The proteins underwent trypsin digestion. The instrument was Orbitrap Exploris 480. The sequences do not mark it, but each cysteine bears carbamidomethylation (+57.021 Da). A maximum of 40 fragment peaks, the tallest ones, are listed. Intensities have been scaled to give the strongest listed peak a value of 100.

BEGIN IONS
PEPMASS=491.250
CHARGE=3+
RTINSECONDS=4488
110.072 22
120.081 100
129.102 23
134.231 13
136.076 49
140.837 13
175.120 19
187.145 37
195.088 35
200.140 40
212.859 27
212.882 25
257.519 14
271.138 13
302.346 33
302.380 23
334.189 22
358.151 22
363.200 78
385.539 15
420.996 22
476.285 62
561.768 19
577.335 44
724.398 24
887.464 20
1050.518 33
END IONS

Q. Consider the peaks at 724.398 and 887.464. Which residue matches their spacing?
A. The residue mass of tyrosine (Y) is 163.063, which matches the gap of 163.066.

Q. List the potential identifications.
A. NIGHYYFTITSR
Reliability: very strong, 99%

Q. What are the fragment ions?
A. [(110.072, "H immonium"), (120.081, "F immonium"), (136.076, "Y immonium"), (175.120, "y1"), (195.088, "GH internal"), (200.140, "a2"), (358.151, "GHY internal"), (363.200, "y3"), (476.285, "y4"), (577.335, "y5"), (724.398, "y6"), (887.464, "y7"), (1050.518, "y8")]

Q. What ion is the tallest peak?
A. The annotation at m/z 120.081 is F immonium, which stands for the immonium ion of phenylalanine.